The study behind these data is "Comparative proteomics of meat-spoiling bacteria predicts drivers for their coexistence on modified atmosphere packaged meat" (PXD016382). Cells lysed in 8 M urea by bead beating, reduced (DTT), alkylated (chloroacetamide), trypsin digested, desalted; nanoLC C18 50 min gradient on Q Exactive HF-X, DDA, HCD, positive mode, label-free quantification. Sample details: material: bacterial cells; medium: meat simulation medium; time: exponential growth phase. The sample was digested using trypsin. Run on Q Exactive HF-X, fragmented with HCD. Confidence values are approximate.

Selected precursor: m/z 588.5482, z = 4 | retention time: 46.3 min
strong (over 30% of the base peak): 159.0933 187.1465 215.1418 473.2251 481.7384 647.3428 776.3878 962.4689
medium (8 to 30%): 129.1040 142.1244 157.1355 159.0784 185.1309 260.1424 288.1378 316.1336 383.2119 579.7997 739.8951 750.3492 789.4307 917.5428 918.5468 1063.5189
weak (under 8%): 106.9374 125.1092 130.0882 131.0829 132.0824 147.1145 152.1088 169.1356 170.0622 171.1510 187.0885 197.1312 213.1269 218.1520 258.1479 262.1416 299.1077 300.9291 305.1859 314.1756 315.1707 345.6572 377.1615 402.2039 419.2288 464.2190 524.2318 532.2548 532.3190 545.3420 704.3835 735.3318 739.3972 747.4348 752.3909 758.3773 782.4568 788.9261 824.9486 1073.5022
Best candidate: unknown
Precursor neutral mass: 2350.164 Da